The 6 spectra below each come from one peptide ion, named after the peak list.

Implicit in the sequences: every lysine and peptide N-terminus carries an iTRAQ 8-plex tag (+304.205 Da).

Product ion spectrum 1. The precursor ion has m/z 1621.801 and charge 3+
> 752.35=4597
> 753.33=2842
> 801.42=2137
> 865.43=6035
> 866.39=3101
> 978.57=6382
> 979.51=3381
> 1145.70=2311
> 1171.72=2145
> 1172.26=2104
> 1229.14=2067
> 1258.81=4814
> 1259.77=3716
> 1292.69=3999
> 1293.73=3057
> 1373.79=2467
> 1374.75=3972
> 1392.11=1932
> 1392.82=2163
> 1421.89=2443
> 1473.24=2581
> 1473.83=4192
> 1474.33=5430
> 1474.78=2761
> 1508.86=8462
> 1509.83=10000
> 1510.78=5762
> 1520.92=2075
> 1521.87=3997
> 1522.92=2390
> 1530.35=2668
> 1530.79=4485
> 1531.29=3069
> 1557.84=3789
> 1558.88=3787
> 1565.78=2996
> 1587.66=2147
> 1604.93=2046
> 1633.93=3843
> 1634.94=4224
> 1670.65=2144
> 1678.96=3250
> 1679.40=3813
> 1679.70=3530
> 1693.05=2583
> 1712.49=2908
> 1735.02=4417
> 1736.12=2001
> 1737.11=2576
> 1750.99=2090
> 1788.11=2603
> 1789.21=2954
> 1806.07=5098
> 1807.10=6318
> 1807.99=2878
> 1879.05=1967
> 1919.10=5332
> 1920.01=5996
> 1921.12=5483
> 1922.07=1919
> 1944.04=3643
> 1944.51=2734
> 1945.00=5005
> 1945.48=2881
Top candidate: LDNLQQEIDFLTALYQAELSQM(ox)QTQISETNVILSM(ox)DNNR, probability 0.90
Fragment ions:
> 752.35=4597 y(6)
> 753.33=2842 y(6) isotope
> 801.42=2137 unassigned
> 865.43=6035 y(7)
> 866.39=3101 y(7) isotope
> 978.57=6382 y(8)
> 979.51=3381 y(8) isotope
> 1145.70=2311 b(7)
> 1171.72=2145 unassigned
> 1172.26=2104 unassigned
> 1229.14=2067 unassigned
> 1258.81=4814 b(8)
> 1259.77=3716 b(8) isotope
> 1292.69=3999 y(11)
> 1293.73=3057 y(11) isotope
> 1373.79=2467 b(9)
> 1374.75=3972 unassigned
> 1392.11=1932 y(24)++
> 1392.82=2163 unassigned
> 1421.89=2443 y(12)
> 1473.24=2581 y(25)++
> 1473.83=4192 unassigned
> 1474.33=5430 unassigned
> 1474.78=2761 unassigned
> 1508.86=8462 y(13)
> 1509.83=10000 unassigned
> 1510.78=5762 unassigned
> 1520.92=2075 b(10) or y(26)-H2O++
> 1521.87=3997 unassigned
> 1522.92=2390 unassigned
> 1530.35=2668 unassigned
> 1530.79=4485 unassigned
> 1531.29=3069 unassigned
> 1557.84=3789 b(24)++
> 1558.88=3787 unassigned
> 1565.78=2996 unassigned
> 1587.66=2147 unassigned
> 1604.93=2046 y(14)-NH3
> 1633.93=3843 b(11)
> 1634.94=4224 b(11) isotope
> 1670.65=2144 unassigned
> 1678.96=3250 unassigned
> 1679.40=3813 unassigned
> 1679.70=3530 unassigned
> 1693.05=2583 unassigned
> 1712.49=2908 unassigned
> 1735.02=4417 b(12)
> 1736.12=2001 b(12) isotope
> 1737.11=2576 y(30)-H2O++
> 1750.99=2090 unassigned
> 1788.11=2603 b(13)-H2O
> 1789.21=2954 b(13)-H2O isotope
> 1806.07=5098 b(13)
> 1807.10=6318 b(13) isotope
> 1807.99=2878 unassigned
> 1879.05=1967 unassigned
> 1919.10=5332 b(14)
> 1920.01=5996 b(14) isotope
> 1921.12=5483 unassigned
> 1922.07=1919 unassigned
> 1944.04=3643 unassigned
> 1944.51=2734 unassigned
> 1945.00=5005 unassigned
> 1945.48=2881 unassigned

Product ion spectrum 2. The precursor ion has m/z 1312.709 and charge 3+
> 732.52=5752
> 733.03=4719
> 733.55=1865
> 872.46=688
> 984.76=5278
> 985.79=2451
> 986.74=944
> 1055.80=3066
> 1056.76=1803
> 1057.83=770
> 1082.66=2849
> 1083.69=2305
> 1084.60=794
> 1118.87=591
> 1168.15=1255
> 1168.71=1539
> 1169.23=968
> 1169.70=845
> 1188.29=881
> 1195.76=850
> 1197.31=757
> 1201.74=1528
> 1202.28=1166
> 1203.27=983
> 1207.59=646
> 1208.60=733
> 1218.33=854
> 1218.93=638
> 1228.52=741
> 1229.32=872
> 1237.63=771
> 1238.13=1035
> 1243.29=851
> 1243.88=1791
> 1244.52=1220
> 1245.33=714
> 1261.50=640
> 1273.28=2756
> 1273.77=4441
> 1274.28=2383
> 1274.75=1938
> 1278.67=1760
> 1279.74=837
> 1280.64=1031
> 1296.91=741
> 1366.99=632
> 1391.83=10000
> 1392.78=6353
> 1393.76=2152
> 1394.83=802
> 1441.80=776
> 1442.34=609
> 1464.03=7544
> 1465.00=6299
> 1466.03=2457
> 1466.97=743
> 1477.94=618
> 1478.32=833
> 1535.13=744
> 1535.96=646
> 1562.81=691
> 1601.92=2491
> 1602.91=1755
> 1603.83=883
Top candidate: TEADTEQQALPLPDLAEQFAPPDVAPPLLIK, probability 0.90
Fragment ions:
> 732.52=5752 y(11)++
> 733.03=4719 unassigned
> 733.55=1865 unassigned
> 872.46=688 unassigned
> 984.76=5278 y(6)
> 985.79=2451 y(6) isotope
> 986.74=944 unassigned
> 1055.80=3066 y(7)
> 1056.76=1803 y(7) isotope
> 1057.83=770 unassigned
> 1082.66=2849 unassigned
> 1083.69=2305 unassigned
> 1084.60=794 unassigned
> 1118.87=591 unassigned
> 1168.15=1255 y(19)++
> 1168.71=1539 unassigned
> 1169.23=968 unassigned
> 1169.70=845 unassigned
> 1188.29=881 unassigned
> 1195.76=850 unassigned
> 1197.31=757 unassigned
> 1201.74=1528 b(19)++
> 1202.28=1166 unassigned
> 1203.27=983 unassigned
> 1207.59=646 b(8)
> 1208.60=733 unassigned
> 1218.33=854 unassigned
> 1218.93=638 unassigned
> 1228.52=741 unassigned
> 1229.32=872 unassigned
> 1237.63=771 unassigned
> 1238.13=1035 unassigned
> 1243.29=851 unassigned
> 1243.88=1791 unassigned
> 1244.52=1220 unassigned
> 1245.33=714 unassigned
> 1261.50=640 unassigned
> 1273.28=2756 y(21)++
> 1273.77=4441 unassigned
> 1274.28=2383 unassigned
> 1274.75=1938 unassigned
> 1278.67=1760 b(9)
> 1279.74=837 b(9) isotope
> 1280.64=1031 unassigned
> 1296.91=741 unassigned
> 1366.99=632 y(10)
> 1391.83=10000 b(23)++ or b(10)
> 1392.78=6353 unassigned
> 1393.76=2152 unassigned
> 1394.83=802 unassigned
> 1441.80=776 unassigned
> 1442.34=609 unassigned
> 1464.03=7544 y(11)
> 1465.00=6299 y(11) isotope
> 1466.03=2457 unassigned
> 1466.97=743 unassigned
> 1477.94=618 unassigned
> 1478.32=833 unassigned
> 1535.13=744 y(12)
> 1535.96=646 y(12) isotope
> 1562.81=691 unassigned
> 1601.92=2491 b(12)
> 1602.91=1755 b(12) isotope
> 1603.83=883 unassigned

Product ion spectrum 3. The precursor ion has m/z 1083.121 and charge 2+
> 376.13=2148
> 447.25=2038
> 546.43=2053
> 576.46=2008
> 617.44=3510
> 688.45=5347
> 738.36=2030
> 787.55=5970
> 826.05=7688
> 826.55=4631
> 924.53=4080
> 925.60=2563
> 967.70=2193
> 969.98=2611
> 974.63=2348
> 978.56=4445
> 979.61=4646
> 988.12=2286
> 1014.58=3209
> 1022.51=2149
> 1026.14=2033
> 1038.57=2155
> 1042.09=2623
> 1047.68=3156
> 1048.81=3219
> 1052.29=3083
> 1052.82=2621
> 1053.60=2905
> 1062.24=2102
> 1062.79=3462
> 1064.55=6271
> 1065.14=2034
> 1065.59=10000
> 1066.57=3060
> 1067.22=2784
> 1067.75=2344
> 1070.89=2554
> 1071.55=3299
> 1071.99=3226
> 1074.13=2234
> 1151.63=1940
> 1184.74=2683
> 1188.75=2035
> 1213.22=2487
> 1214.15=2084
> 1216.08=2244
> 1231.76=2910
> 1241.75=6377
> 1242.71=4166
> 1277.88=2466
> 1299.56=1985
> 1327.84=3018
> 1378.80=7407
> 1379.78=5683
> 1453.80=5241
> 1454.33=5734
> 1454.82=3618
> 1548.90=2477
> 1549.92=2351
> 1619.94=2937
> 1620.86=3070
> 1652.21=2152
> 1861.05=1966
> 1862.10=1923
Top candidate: AAVAAVHGAVHELLEFAR, probability 0.90
Fragment ions:
> 376.13=2148 unassigned
> 447.25=2038 b(2)
> 546.43=2053 b(3)
> 576.46=2008 b(10)++
> 617.44=3510 b(4)
> 688.45=5347 b(5)
> 738.36=2030 unassigned
> 787.55=5970 b(6)
> 826.05=7688 unassigned
> 826.55=4631 unassigned
> 924.53=4080 b(7)
> 925.60=2563 b(7) isotope
> 967.70=2193 unassigned
> 969.98=2611 unassigned
> 974.63=2348 unassigned
> 978.56=4445 unassigned
> 979.61=4646 unassigned
> 988.12=2286 unassigned
> 1014.58=3209 y(8)
> 1022.51=2149 unassigned
> 1026.14=2033 unassigned
> 1038.57=2155 unassigned
> 1042.09=2623 unassigned
> 1047.68=3156 unassigned
> 1048.81=3219 unassigned
> 1052.29=3083 unassigned
> 1052.82=2621 unassigned
> 1053.60=2905 unassigned
> 1062.24=2102 unassigned
> 1062.79=3462 unassigned
> 1064.55=6271 unassigned
> 1065.14=2034 unassigned
> 1065.59=10000 unassigned
> 1066.57=3060 unassigned
> 1067.22=2784 unassigned
> 1067.75=2344 unassigned
> 1070.89=2554 unassigned
> 1071.55=3299 unassigned
> 1071.99=3226 unassigned
> 1074.13=2234 prec-H2O++
> 1151.63=1940 b(10)
> 1184.74=2683 y(10)
> 1188.75=2035 unassigned
> 1213.22=2487 unassigned
> 1214.15=2084 unassigned
> 1216.08=2244 unassigned
> 1231.76=2910 unassigned
> 1241.75=6377 y(11)
> 1242.71=4166 y(11) isotope
> 1277.88=2466 unassigned
> 1299.56=1985 unassigned
> 1327.84=3018 unassigned
> 1378.80=7407 y(12)
> 1379.78=5683 y(12) isotope
> 1453.80=5241 unassigned
> 1454.33=5734 unassigned
> 1454.82=3618 unassigned
> 1548.90=2477 y(14)
> 1549.92=2351 y(14) isotope
> 1619.94=2937 y(15)
> 1620.86=3070 y(15) isotope
> 1652.21=2152 unassigned
> 1861.05=1966 unassigned
> 1862.10=1923 unassigned

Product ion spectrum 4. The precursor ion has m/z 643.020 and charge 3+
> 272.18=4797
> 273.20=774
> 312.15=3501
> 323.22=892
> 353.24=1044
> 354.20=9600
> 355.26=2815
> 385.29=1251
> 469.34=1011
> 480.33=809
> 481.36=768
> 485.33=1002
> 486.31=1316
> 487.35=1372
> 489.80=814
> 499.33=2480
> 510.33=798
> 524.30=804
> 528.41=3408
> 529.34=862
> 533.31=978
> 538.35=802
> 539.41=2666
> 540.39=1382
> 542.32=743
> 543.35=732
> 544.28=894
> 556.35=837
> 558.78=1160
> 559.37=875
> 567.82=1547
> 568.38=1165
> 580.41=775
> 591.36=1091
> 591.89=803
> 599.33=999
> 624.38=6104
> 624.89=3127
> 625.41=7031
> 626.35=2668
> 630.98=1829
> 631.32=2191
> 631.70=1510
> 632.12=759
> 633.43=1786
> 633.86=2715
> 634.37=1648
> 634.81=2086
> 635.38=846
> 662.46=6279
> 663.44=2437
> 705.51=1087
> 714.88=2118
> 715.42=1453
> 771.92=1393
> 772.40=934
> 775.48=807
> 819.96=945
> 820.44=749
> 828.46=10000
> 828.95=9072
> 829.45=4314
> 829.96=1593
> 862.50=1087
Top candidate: LTSVSGESSLYNLPR, probability 0.90
Fragment ions:
> 272.18=4797 y(2)
> 273.20=774 unassigned
> 312.15=3501 unassigned
> 323.22=892 unassigned
> 353.24=1044 unassigned
> 354.20=9600 unassigned
> 355.26=2815 unassigned
> 385.29=1251 y(3)
> 469.34=1011 unassigned
> 480.33=809 unassigned
> 481.36=768 unassigned
> 485.33=1002 unassigned
> 486.31=1316 unassigned
> 487.35=1372 unassigned
> 489.80=814 b(7)++
> 499.33=2480 y(4)
> 510.33=798 unassigned
> 524.30=804 unassigned
> 528.41=3408 unassigned
> 529.34=862 unassigned
> 533.31=978 b(8)++
> 538.35=802 unassigned
> 539.41=2666 unassigned
> 540.39=1382 unassigned
> 542.32=743 unassigned
> 543.35=732 unassigned
> 544.28=894 unassigned
> 556.35=837 unassigned
> 558.78=1160 unassigned
> 559.37=875 unassigned
> 567.82=1547 unassigned
> 568.38=1165 unassigned
> 580.41=775 unassigned
> 591.36=1091 unassigned
> 591.89=803 unassigned
> 599.33=999 unassigned
> 624.38=6104 b(10)-H2O++
> 624.89=3127 unassigned
> 625.41=7031 unassigned
> 626.35=2668 unassigned
> 630.98=1829 unassigned
> 631.32=2191 unassigned
> 631.70=1510 unassigned
> 632.12=759 unassigned
> 633.43=1786 b(10)++
> 633.86=2715 unassigned
> 634.37=1648 unassigned
> 634.81=2086 unassigned
> 635.38=846 unassigned
> 662.46=6279 y(5)
> 663.44=2437 y(5) isotope
> 705.51=1087 b(4)
> 714.88=2118 b(11)++
> 715.42=1453 unassigned
> 771.92=1393 b(12)++
> 772.40=934 unassigned
> 775.48=807 y(6)
> 819.96=945 unassigned
> 820.44=749 unassigned
> 828.46=10000 b(13)++
> 828.95=9072 unassigned
> 829.45=4314 unassigned
> 829.96=1593 unassigned
> 862.50=1087 y(7)

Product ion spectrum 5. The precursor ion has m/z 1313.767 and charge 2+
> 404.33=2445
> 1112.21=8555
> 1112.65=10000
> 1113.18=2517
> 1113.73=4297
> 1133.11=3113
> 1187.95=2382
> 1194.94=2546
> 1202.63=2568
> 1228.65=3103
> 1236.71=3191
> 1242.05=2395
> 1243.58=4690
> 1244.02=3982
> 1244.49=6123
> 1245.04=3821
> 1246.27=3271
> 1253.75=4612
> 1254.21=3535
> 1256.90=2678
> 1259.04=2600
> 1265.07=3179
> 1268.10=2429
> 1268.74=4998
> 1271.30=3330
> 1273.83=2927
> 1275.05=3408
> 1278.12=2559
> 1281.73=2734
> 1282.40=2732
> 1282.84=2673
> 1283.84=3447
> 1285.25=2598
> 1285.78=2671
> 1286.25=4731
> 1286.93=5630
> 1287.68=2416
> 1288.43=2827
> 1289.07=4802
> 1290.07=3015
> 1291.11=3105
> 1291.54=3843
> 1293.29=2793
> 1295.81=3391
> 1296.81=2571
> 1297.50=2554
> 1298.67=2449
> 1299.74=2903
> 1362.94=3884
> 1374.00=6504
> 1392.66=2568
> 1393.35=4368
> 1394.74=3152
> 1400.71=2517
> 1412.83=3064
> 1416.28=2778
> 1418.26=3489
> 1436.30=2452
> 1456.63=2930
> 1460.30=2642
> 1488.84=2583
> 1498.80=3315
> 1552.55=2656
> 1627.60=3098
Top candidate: VPFILTYDFIHVIQQGK, probability 0.90
Fragment ions:
> 404.33=2445 b(1)
> 1112.21=8555 y(16)++
> 1112.65=10000 unassigned
> 1113.18=2517 unassigned
> 1113.73=4297 unassigned
> 1133.11=3113 unassigned
> 1187.95=2382 unassigned
> 1194.94=2546 unassigned
> 1202.63=2568 unassigned
> 1228.65=3103 unassigned
> 1236.71=3191 unassigned
> 1242.05=2395 unassigned
> 1243.58=4690 unassigned
> 1244.02=3982 unassigned
> 1244.49=6123 unassigned
> 1245.04=3821 unassigned
> 1246.27=3271 unassigned
> 1253.75=4612 b(8)
> 1254.21=3535 unassigned
> 1256.90=2678 unassigned
> 1259.04=2600 unassigned
> 1265.07=3179 unassigned
> 1268.10=2429 unassigned
> 1268.74=4998 unassigned
> 1271.30=3330 unassigned
> 1273.83=2927 unassigned
> 1275.05=3408 unassigned
> 1278.12=2559 unassigned
> 1281.73=2734 unassigned
> 1282.40=2732 unassigned
> 1282.84=2673 unassigned
> 1283.84=3447 unassigned
> 1285.25=2598 unassigned
> 1285.78=2671 unassigned
> 1286.25=4731 unassigned
> 1286.93=5630 unassigned
> 1287.68=2416 unassigned
> 1288.43=2827 unassigned
> 1289.07=4802 unassigned
> 1290.07=3015 unassigned
> 1291.11=3105 unassigned
> 1291.54=3843 unassigned
> 1293.29=2793 unassigned
> 1295.81=3391 unassigned
> 1296.81=2571 unassigned
> 1297.50=2554 unassigned
> 1298.67=2449 unassigned
> 1299.74=2903 unassigned
> 1362.94=3884 unassigned
> 1374.00=6504 y(9)
> 1392.66=2568 unassigned
> 1393.35=4368 unassigned
> 1394.74=3152 unassigned
> 1400.71=2517 b(9)
> 1412.83=3064 unassigned
> 1416.28=2778 unassigned
> 1418.26=3489 unassigned
> 1436.30=2452 unassigned
> 1456.63=2930 unassigned
> 1460.30=2642 unassigned
> 1488.84=2583 y(10)
> 1498.80=3315 unassigned
> 1552.55=2656 unassigned
> 1627.60=3098 unassigned

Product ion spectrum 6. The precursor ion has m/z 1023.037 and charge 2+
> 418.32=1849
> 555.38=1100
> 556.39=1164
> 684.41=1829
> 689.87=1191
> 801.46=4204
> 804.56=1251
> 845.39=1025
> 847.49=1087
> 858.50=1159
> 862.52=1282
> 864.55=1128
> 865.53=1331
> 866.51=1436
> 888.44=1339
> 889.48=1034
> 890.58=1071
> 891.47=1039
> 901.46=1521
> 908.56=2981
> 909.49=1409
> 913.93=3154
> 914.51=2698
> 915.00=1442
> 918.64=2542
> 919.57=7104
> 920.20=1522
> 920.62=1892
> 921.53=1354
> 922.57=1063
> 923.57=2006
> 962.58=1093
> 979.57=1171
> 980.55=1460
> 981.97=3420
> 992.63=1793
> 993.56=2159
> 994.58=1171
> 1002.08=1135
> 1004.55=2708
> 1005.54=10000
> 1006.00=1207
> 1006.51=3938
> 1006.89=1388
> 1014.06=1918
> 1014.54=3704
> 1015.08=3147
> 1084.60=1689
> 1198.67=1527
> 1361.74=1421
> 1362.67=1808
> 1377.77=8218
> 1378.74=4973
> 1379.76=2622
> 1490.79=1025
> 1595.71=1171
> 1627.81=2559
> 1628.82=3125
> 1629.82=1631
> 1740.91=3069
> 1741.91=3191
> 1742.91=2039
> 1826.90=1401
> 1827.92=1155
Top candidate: LHEYNTQFQEK, probability 0.90
Fragment ions:
> 418.32=1849 b(1)
> 555.38=1100 b(2)
> 556.39=1164 unassigned
> 684.41=1829 b(3)
> 689.87=1191 unassigned
> 801.46=4204 unassigned
> 804.56=1251 unassigned
> 845.39=1025 unassigned
> 847.49=1087 b(4)
> 858.50=1159 unassigned
> 862.52=1282 unassigned
> 864.55=1128 unassigned
> 865.53=1331 unassigned
> 866.51=1436 unassigned
> 888.44=1339 unassigned
> 889.48=1034 unassigned
> 890.58=1071 unassigned
> 891.47=1039 unassigned
> 901.46=1521 unassigned
> 908.56=2981 unassigned
> 909.49=1409 unassigned
> 913.93=3154 unassigned
> 914.51=2698 unassigned
> 915.00=1442 unassigned
> 918.64=2542 unassigned
> 919.57=7104 unassigned
> 920.20=1522 unassigned
> 920.62=1892 unassigned
> 921.53=1354 unassigned
> 922.57=1063 unassigned
> 923.57=2006 unassigned
> 962.58=1093 unassigned
> 979.57=1171 unassigned
> 980.55=1460 unassigned
> 981.97=3420 unassigned
> 992.63=1793 unassigned
> 993.56=2159 unassigned
> 994.58=1171 unassigned
> 1002.08=1135 unassigned
> 1004.55=2708 unassigned
> 1005.54=10000 unassigned
> 1006.00=1207 unassigned
> 1006.51=3938 unassigned
> 1006.89=1388 unassigned
> 1014.06=1918 prec-H2O++
> 1014.54=3704 unassigned
> 1015.08=3147 unassigned
> 1084.60=1689 y(6)
> 1198.67=1527 y(7)
> 1361.74=1421 y(8)
> 1362.67=1808 unassigned
> 1377.77=8218 unassigned
> 1378.74=4973 unassigned
> 1379.76=2622 unassigned
> 1490.79=1025 y(9)
> 1595.71=1171 unassigned
> 1627.81=2559 y(10)
> 1628.82=3125 y(10) isotope
> 1629.82=1631 unassigned
> 1740.91=3069 unassigned
> 1741.91=3191 unassigned
> 1742.91=2039 unassigned
> 1826.90=1401 unassigned
> 1827.92=1155 unassigned

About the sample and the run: organism=Mus musculus. The study asks which proteins bind neuronal PI3K in response to astrocyte-secreted signals. Experimental condition: strain: Ht22; material: cells; extract: PI3K p85 immunoprecipitate; mixed channels: astrocyte conditioned media x3, cell-free media x3, blocking-peptide negative control. The sample was digested using trypsin. Acquired on Orbitrap Fusion with CID. Fragments were measured at unit resolution, so match them within 0.5 m/z.